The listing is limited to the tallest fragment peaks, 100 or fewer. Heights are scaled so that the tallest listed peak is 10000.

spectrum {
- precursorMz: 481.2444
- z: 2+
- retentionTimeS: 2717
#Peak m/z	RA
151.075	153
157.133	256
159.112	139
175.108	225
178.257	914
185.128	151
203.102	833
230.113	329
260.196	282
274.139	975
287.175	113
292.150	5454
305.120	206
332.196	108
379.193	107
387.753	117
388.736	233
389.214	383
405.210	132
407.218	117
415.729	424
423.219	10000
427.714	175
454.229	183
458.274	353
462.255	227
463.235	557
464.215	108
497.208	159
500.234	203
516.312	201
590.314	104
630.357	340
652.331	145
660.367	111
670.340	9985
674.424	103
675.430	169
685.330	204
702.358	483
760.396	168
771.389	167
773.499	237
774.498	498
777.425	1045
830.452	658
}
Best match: EEIQGLTTA (prob. 95%)
Modifications: none
Matched intensity: 48%
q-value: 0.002
Order not fixed by the main ion series: E1-I3, G5-L6, T8-A9
Ion assignments: internal-TT-28 at 175.108; internal-TT at 203.102; y3-18 at 274.139; y3 at 292.150; y5 at 462.255; b4 at 500.234; y6 at 590.314; b6-18 at 652.331; b6 at 670.340; b7 at 771.389

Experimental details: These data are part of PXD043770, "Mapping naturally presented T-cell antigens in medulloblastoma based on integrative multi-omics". The sample was prepared from Homo sapiens. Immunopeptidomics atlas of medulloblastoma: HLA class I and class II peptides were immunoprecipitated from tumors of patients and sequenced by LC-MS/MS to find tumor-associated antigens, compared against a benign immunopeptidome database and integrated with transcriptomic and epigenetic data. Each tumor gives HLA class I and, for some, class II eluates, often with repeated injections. Conditions of this sample: material: brain tumor tissue; clinical group: medulloblastoma; extract: HLA class I immunoprecipitation (W6/32). Prep note: protease digestion skipped. These are CID spectra acquired on Orbitrap Fusion Lumos.